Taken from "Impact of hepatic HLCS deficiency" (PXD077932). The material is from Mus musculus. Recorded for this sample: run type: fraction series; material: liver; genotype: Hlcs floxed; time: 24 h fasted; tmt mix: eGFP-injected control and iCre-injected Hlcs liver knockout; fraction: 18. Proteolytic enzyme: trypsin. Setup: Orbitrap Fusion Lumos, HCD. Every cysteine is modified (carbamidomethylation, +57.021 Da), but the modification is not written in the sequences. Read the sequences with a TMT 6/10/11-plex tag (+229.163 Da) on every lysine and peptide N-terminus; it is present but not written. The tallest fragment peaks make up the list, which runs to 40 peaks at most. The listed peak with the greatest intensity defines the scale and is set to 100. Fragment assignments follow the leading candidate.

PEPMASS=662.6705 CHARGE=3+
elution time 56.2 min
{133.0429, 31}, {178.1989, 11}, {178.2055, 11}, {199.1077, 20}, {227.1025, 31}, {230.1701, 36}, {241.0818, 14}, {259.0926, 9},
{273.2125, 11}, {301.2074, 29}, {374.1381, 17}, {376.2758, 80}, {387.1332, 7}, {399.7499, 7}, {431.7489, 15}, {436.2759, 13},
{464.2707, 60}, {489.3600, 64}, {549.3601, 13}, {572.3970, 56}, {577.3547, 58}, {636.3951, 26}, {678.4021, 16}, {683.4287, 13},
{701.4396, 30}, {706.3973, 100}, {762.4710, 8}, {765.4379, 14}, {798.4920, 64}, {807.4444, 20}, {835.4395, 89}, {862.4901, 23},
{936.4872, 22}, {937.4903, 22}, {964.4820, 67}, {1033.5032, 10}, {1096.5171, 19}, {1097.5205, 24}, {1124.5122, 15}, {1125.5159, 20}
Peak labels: 376.2758 y1, 489.3600 y2, 636.3951 y3, 765.4379 y4, 862.4901 y5, 431.7489 y5 2+, 301.2074 b1, 464.2707 b2, 577.3547 b3, 706.3973 b4, 835.4395 b5, 964.4820 b6, 1124.5122 b7, 572.3970 y3-CH4SO, 701.4396 y4-CH4SO, 798.4920 y5-CH4SO, 399.7499 y5-CH4SO 2+, 273.2125 a1, 436.2759 a2, 549.3601 a3, 678.4021 a4, 807.4444 a5, 936.4872 a6, 1096.5171 a7, 199.1077 int PE-CO, 227.1025 int PE, 241.0818 int EE-H2O, 259.0926 int EE, 374.1381 int PEM[Oxidation], 387.1332 int ECP, 133.0429 immonium C(cam), 230.1701 cleaved tag, 937.4903 a6 13C, 1097.5205 a7 13C, 1125.5159 b7 13C
Top hit: AYLEEECPEM[Oxidation]LK
Estimated confidence: very high
Mass error: +0.3 ppm | Intensity explained: 96% | Cleavages seen: 11 of 11 | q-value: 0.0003 | Source protein: Zinc-alpha-2-glycoprotein (Azgp1, Q64726) | Location: 175-186 | Protein's organism: Mus musculus | Precursor neutral mass: 1984.990 Da | Order taken from the database: none